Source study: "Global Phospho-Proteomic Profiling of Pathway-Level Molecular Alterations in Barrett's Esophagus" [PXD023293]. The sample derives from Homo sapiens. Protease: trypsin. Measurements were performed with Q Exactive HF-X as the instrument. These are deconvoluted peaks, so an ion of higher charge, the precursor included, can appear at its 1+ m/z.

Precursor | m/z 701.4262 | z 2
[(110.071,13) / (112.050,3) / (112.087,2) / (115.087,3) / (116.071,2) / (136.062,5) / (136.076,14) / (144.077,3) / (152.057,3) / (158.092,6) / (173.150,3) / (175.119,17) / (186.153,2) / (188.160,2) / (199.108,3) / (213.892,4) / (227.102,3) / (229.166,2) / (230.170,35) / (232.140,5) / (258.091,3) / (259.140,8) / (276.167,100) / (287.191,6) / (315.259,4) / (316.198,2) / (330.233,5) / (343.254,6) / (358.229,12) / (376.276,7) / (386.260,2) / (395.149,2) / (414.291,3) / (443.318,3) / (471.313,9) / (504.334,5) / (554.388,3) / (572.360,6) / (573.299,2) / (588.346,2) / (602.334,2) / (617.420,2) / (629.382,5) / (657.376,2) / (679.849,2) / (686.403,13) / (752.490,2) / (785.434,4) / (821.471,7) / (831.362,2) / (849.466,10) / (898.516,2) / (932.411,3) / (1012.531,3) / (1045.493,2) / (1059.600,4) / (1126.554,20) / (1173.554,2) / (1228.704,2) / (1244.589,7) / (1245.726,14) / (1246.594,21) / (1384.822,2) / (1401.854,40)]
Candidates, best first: {"[+229.1629]-LANEQIQK[+229.1629]": 0.90}
Calculated mass: 1400.8393 Da | Intensity explained: 24% | Cleavages seen: 6 of 7 | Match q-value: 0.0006 | Protein: Anthrax toxin receptor 2 (ANTXR2, P58335) | Protein's organism: Homo sapiens | Measured neutral mass: 1400.838 Da | Order not fixed by the main ion series: N3-E4
Labelled peaks: 230.170 is cleaved tag | 315.259 is a1 | 343.254 is b1 | 376.276 is y1 | 414.291 is b2 | 504.334 is y2 | 617.420 is y3 | 629.382 is a4 | 657.376 is b4 | 785.434 is b5 | 898.516 is b6 | 1059.600 is y7 | 1401.854 is p